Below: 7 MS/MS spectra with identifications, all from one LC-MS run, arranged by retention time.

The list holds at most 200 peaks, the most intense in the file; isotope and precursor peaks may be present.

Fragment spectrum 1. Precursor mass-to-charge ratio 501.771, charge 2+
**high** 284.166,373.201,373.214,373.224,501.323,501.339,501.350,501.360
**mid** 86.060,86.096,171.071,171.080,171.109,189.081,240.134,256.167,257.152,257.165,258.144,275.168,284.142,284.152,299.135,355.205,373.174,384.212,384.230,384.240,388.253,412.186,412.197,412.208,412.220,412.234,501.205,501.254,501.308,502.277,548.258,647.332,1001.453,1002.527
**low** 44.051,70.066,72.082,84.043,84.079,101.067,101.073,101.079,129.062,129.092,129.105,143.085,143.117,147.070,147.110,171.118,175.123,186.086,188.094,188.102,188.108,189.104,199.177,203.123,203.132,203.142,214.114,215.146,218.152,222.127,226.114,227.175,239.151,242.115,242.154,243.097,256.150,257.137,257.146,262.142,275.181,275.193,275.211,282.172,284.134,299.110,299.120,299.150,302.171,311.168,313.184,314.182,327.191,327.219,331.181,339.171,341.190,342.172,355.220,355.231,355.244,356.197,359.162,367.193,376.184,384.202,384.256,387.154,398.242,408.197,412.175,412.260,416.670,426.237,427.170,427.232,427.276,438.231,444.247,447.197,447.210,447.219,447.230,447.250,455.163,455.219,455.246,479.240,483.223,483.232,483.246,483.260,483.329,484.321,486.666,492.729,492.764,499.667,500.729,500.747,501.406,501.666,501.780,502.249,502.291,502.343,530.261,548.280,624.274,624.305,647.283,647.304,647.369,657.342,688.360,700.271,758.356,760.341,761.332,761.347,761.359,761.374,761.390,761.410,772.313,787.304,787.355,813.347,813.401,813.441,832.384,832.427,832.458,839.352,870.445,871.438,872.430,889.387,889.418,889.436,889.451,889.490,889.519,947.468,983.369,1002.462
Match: LGANVTANDK
How sure: fairly high
Modified residues: none | Calculated mass: 1001.5142 Da | Bond coverage: 9 of 9
Peak assignments: 72.082 = imm(V), 84.079 = imm(K-17), 86.096 = imm(L/I), 129.105 = y1-18, 143.117 = a2, 147.110 = y1, 171.109 = b2, 242.154 = b3, 262.142 = y2, 339.171 = b4-17, 356.197 = b4, 359.162 = y3-17, 376.184 = y3, 408.197 = y8-17(2+), 438.231 = b5-17, 447.219 = y4, 455.246 = b5, 492.764 = prec-18(2+), 530.261 = y5-18, 548.258 = y5, 647.332 = y6, 761.374 = y7, 832.427 = y8, 871.438 = y9-18, 872.430 = y9-17, 889.436 = y9, 1002.527 = prec

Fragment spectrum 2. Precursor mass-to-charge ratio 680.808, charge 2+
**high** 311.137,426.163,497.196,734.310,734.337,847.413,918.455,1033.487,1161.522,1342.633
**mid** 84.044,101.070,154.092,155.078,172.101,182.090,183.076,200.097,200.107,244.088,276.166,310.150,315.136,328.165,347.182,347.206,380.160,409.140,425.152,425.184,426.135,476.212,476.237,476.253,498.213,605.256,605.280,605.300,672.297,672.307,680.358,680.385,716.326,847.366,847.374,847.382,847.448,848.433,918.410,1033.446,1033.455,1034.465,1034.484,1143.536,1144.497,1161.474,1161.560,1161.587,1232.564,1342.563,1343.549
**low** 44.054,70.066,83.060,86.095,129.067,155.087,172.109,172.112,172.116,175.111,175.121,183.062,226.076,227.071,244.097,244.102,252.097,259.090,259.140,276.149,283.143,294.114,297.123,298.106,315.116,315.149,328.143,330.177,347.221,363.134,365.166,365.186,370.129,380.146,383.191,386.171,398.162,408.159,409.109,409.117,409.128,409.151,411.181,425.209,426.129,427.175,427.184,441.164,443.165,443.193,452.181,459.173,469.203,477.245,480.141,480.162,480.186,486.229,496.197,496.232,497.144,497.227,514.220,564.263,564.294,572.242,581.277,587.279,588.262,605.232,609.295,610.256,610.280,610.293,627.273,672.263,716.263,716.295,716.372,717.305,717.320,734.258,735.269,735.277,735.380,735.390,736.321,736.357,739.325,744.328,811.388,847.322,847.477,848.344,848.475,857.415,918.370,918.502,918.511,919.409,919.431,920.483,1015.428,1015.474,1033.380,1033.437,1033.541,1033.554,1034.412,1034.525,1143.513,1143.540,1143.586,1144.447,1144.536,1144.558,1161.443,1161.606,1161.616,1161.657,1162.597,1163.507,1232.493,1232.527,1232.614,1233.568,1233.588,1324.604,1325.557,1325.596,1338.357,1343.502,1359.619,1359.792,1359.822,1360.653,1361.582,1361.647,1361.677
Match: QAQDAIEEEATR
How sure: high
Modified residues: none | Calculated mass: 1359.6266 Da | Bond coverage: 11 of 11
Peak assignments: 84.044 = imm(E-18), 86.095 = imm(L/I), 101.070 = a1, 172.109 = a2, 175.121 = y1, 182.090 = b2-18, 183.076 = b2-17, 200.107 = b2, 244.097 = int QD, 259.090 = int EE, 259.140 = y2-17, 276.166 = y2, 310.150 = b3-18, 311.137 = b3-17, 315.136 = int AQD, 328.165 = b3, 330.177 = y3-17, 347.206 = y3, 386.171 = int AQDA, 425.184 = b4-18, 426.163 = b4-17, 443.193 = b4, 459.173 = int EEEA, 476.253 = y4, 486.229 = a5, 496.232 = b5-18, 497.196 = b5-17, 514.220 = b5, 581.277 = y10(2+), 587.279 = y5-18, 588.262 = y5-17, 605.280 = y5, 609.295 = b6-18, 610.293 = b6-17, 672.307 = prec-17(2+), 716.326 = y6-18, 717.305 = y6-17, 717.320 = y6-18 iso1, 734.337 = y6, 739.325 = b7-17, 847.413 = y7, 918.455 = y8, 1015.474 = y9-18, 1033.487 = y9, 1143.536 = y10-18, 1144.497 = y10-17, 1161.522 = y10, 1232.564 = y11, 1233.568 = y11 iso1, 1233.588 = y11 iso1, 1360.653 = prec, 1361.647 = prec iso1, 1361.677 = prec iso1

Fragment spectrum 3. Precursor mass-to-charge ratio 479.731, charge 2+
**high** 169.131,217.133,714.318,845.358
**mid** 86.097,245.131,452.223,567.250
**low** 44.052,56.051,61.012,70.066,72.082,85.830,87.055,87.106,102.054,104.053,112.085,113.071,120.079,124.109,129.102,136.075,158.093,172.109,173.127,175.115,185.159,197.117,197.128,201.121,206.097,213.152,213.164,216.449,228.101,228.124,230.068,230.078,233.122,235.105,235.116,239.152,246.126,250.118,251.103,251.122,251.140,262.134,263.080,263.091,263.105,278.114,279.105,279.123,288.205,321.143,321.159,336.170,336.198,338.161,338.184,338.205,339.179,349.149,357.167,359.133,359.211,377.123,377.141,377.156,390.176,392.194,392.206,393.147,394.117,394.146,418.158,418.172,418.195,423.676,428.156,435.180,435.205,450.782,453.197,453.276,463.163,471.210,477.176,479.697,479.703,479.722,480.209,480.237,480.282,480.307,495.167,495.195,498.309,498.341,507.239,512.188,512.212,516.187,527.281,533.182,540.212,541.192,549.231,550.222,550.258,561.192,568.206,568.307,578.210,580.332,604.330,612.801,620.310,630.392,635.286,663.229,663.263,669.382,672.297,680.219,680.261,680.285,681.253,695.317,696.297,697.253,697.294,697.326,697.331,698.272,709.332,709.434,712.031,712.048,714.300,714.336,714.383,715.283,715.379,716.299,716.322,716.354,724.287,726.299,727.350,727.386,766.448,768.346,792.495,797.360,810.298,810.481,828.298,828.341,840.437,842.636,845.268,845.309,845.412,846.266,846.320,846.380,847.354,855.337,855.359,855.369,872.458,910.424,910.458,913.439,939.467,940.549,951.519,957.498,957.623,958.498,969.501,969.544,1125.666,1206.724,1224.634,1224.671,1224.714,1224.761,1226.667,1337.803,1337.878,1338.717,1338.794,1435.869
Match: LMFDNYR
How sure: high
Modified residues: none | Calculated mass: 957.4378 Da | Bond coverage: 5 of 6
Peak assignments: 86.097 = imm(L/I), 87.055 = imm(N), 104.053 = imm(M), 112.085 = imm(R-17), 120.079 = imm(F), 136.075 = imm(Y), 158.093 = y1-17, 217.133 = a2, 230.078 = int DN, 235.105 = int FD-28, 245.131 = b2, 250.118 = int NY-28, 263.105 = int FD, 278.114 = int NY, 338.184 = y2, 349.149 = y5-17(2+), 377.141 = int FDN, 394.146 = int MFD, 452.223 = y3, 471.210 = prec-17(2+), 479.722 = prec(2+), 540.212 = int FDNY, 550.222 = y4-17, 567.250 = y4, 697.294 = y5-17, 714.318 = y5, 845.358 = y6

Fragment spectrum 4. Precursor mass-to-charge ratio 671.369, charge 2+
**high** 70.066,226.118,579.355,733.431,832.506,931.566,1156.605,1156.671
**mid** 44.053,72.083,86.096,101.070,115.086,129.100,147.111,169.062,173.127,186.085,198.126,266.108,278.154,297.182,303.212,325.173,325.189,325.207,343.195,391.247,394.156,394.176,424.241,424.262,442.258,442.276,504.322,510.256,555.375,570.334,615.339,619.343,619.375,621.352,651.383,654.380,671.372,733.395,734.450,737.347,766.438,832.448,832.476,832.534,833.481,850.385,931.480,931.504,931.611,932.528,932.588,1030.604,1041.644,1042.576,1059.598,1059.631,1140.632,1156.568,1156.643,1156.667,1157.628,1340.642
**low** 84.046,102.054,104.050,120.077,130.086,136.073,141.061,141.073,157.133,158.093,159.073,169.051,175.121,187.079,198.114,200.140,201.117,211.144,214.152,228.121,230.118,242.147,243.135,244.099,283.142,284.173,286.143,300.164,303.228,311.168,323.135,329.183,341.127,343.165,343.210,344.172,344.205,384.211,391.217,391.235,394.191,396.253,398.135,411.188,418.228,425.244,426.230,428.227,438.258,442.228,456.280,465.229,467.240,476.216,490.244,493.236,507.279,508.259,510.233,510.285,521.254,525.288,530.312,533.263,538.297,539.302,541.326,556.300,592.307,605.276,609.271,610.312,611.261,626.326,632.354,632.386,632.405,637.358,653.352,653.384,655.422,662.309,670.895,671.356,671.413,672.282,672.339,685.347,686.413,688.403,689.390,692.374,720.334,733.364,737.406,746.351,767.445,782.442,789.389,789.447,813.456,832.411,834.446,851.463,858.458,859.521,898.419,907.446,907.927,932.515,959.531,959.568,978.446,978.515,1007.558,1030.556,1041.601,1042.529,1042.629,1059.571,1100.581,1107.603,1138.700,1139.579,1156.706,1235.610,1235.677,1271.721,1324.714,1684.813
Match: ANPQVVTQLLMK
How sure: high
Modified residues: none | Calculated mass: 1340.7486 Da | Bond coverage: 10 of 11
Peak assignments: 70.066 = imm(P), 72.083 = imm(V), 84.046 = imm(Q-17), 86.096 = imm(L/I), 101.070 = imm(Q), 104.050 = imm(M), 129.100 = y1-18, 130.086 = y1-17, 147.111 = y1, 158.093 = a2, 169.062 = b2-17, 186.085 = b2, 266.108 = b3-17, 278.154 = y2, 283.142 = b3, 311.168 = int VTQ-18, 325.189 = int PQV, 329.183 = int VTQ, 343.195 = int TQL, 391.247 = y3, 394.176 = b4-17, 411.188 = b4, 424.262 = int PQVV, 456.280 = int TQLL, 493.236 = b5-17, 504.322 = y4, 510.256 = b5, 530.312 = y9(2+), 570.334 = y10-17(2+), 592.307 = b6-17, 615.339 = y5-17, 632.386 = y5, 692.374 = b7-18, 733.431 = y6, 832.506 = y7, 931.566 = y8, 1041.601 = y9-18, 1042.576 = y9-17, 1059.631 = y9, 1138.700 = y10-18, 1156.671 = y10

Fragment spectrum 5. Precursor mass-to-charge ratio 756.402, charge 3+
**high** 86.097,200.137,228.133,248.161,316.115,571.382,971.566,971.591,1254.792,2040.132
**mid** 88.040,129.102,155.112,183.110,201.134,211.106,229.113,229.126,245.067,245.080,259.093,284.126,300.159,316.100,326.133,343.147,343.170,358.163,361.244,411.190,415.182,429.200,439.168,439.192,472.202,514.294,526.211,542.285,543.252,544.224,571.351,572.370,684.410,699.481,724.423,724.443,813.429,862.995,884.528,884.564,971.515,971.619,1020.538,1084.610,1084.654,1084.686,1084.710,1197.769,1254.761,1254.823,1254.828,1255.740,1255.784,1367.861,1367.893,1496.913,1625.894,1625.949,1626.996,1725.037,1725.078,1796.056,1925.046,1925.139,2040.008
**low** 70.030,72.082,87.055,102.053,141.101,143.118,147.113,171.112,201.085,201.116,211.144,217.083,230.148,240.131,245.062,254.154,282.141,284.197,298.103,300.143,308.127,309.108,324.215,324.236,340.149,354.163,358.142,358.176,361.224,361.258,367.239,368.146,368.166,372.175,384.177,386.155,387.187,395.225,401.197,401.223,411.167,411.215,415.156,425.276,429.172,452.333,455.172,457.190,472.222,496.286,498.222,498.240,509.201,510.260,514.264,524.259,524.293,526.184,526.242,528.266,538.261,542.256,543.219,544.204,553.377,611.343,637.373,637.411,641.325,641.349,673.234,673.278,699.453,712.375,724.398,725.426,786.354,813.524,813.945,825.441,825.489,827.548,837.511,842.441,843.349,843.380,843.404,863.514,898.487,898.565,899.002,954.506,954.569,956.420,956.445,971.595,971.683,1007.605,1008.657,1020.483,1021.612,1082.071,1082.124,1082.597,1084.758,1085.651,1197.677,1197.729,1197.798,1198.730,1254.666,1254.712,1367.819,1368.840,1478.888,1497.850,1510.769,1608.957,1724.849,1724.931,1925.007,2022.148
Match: NLDEAVEELGLISGQKPLITK
How sure: high
Modified residues: none | Calculated mass: 2266.2420 Da | Bond coverage: 18 of 20
Peak assignments: 72.082 = imm(V), 86.097 = imm(L/I), 87.055 = a1, 88.040 = imm(D), 102.053 = imm(E), 129.102 = y1-18, 143.118 = int AV-28, 147.113 = y1, 171.112 = int AV, 200.137 = a2, 201.085 = int EA, 211.106 = b2-17, 211.144 = int PL, 217.083 = int DE-28, 228.133 = b2, 230.148 = y2-18, 245.080 = int DE, 248.161 = y2, 259.093 = int EE, 282.141 = int EAV-18, 284.197 = int LGL, 298.103 = int DEA-18, 300.159 = int EAV, 316.115 = int DEA, 326.133 = b3-17, 340.149 = int LDE-18, 343.170 = b3, 354.163 = int EEL-18, 358.163 = int LDE, 361.244 = y3, 372.175 = int EEL, 415.182 = int DEAV, 425.276 = int PLIT, 429.200 = int LDEA, 455.172 = b4-17, 472.202 = b4, 526.211 = b5-17, 543.252 = b5, 553.377 = y5-18, 571.382 = y5, 684.410 = y13(2+), 699.481 = y6, 827.548 = y7, 862.995 = y16(2+), 884.564 = y8, 898.565 = y17(2+), 954.569 = y9-17, 971.591 = y9, 1020.538 = y19(2+), 1084.686 = y10, 1197.769 = y11, 1254.792 = y12, 1367.861 = y13, 1478.888 = y14-18, 1496.913 = y14, 1608.957 = y15-17, 1625.949 = y15, 1725.037 = y16, 1796.056 = y17, 1925.139 = y18, 2022.148 = y19-18, 2040.132 = y19

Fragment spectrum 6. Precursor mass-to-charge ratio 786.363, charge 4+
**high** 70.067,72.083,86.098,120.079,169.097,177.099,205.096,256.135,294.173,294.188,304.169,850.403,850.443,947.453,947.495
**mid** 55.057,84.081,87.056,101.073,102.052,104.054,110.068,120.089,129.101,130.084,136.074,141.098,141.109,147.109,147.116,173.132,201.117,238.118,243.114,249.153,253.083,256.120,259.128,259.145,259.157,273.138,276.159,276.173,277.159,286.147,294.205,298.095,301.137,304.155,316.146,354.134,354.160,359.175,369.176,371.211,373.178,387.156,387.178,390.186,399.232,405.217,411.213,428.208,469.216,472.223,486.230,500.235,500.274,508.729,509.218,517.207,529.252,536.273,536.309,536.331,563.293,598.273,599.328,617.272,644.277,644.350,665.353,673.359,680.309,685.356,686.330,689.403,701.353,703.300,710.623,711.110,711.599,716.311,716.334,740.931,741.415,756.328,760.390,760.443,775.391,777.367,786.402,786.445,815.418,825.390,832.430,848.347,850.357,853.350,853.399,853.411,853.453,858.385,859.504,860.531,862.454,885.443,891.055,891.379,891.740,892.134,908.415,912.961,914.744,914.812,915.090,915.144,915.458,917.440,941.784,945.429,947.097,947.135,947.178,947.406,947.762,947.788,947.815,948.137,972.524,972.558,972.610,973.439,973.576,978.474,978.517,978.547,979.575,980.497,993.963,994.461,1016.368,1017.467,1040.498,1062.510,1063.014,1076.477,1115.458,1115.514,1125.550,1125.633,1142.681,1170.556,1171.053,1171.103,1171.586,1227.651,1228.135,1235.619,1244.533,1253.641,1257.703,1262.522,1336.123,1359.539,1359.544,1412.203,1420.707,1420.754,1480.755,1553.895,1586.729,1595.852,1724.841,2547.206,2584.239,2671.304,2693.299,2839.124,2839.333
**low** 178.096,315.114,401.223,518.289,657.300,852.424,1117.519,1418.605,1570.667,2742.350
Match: GFVPASMITDHYVEDLNQFKGQELEFK
How sure: high
Modified residues: none | Calculated mass: 3141.5117 Da | Bond coverage: 19 of 26
Peak assignments: 70.067 = imm(P), 72.083 = imm(V), 84.081 = imm(K-17), 86.098 = imm(L/I), 87.056 = imm(N), 101.073 = imm(Q), 104.054 = imm(M), 120.079 = imm(F), 129.101 = y1-18, 130.084 = y1-17, 136.074 = imm(Y), 147.109 = y1, 169.097 = int PA, 177.099 = a2, 205.096 = b2, 276.173 = a3, 277.159 = y2-17, 286.147 = b3-18, 294.188 = y2, 304.169 = b3, 401.223 = b4, 405.217 = y3-18, 428.208 = int GQEL, 500.235 = int QELE, 517.207 = int TDHY, 518.289 = y4-18, 536.309 = y4, 563.293 = y9(2+), 665.353 = y5, 775.391 = y6-18, 832.430 = y7-18, 850.443 = y7, 914.744 = y23(3+), 915.090 = y23(3+) iso1, 945.429 = b17(2+), 947.135 = y24(3+), 947.453 = y24(3+) iso1, 947.788 = y24(3+) iso2, 948.137 = y24(3+) iso3, 978.517 = y8, 993.963 = y16(2+), 994.461 = y16(2+) iso1, 1062.510 = y17(2+), 1063.014 = y17(2+) iso1, 1125.633 = y9, 1170.556 = y19(2+), 1171.053 = y19(2+) iso1, 1235.619 = y10-18, 1253.641 = y10, 1336.123 = y22(2+), 1480.755 = y12, 1595.852 = y13, 1724.841 = y14, 2584.239 = y21, 2671.304 = y22, 2742.350 = y23, 2839.333 = y24

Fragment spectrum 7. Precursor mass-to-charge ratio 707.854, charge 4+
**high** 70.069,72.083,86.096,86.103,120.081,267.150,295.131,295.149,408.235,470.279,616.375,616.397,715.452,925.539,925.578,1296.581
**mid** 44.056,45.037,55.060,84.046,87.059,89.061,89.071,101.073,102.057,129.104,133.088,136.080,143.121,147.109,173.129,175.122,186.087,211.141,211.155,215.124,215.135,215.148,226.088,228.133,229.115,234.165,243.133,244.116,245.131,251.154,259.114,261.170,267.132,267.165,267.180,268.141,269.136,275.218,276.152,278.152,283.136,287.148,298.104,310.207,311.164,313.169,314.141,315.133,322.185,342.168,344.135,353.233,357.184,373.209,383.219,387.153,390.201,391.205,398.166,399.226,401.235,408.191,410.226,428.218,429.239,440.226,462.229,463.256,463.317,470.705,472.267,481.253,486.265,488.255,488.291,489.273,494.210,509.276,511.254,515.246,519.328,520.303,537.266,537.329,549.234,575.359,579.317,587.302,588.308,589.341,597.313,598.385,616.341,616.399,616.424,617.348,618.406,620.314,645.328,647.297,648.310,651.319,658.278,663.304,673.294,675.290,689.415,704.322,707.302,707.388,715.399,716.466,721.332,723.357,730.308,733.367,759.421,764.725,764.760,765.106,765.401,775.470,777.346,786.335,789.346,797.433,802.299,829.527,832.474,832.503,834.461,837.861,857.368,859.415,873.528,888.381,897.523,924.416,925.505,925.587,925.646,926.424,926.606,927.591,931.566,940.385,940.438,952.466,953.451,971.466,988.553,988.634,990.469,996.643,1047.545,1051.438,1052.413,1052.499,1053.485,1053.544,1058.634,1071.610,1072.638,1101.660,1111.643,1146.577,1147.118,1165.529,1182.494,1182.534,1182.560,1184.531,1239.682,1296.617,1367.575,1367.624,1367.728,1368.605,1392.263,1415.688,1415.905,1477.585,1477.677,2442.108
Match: FFLEPGQDIHEYLENAPLVPPFKK
How sure: fairly high
Modified residues: none | Calculated mass: 2827.4585 Da | Bond coverage: 12 of 23
Peak assignments: 72.083 = imm(V), 84.046 = imm(E-18), 86.096 = imm(L/I), 101.073 = imm(Q), 102.057 = imm(E), 120.081 = imm(F), 129.104 = y1-18, 147.109 = y1, 267.150 = a2, 283.136 = int PGQ, 295.149 = b2, 310.207 = int PLV, 315.133 = int ENA, 390.201 = b3-18, 398.166 = int PGQD, 408.235 = b3, 428.218 = int LENA, 470.279 = int PPFK, 509.276 = a4, 511.254 = int PGQDI, 519.328 = y4, 537.266 = b4, 616.375 = y5, 648.310 = b11-18(2+), 715.452 = y6, 716.466 = y6 iso1, 730.308 = b12-17(2+), 764.725 = y20(3+), 925.587 = y8, 952.466 = b16(2+), 996.643 = y9, 1047.545 = b9, 1146.577 = y20(2+), 1184.531 = b10, 1239.682 = y11, 1296.581 = b11-17

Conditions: The study characterizes membrane vesicles shed by Lactobacillus species and compares the protein content of purified vesicles with that of the producing cell pellets. Vesicles and pellets were harvested at 60 h from anaerobic MRS cultures in biological triplicate and analysed by shotgun proteomics. Conditions of this sample: organism: Lactobacillus reuteri; strain: ATCC 23272; material: cell pellet; time: 60 h growth; medium: MRS broth, anaerobic. The digest was prepared with trypsin. Source instrument: TripleTOF 5600.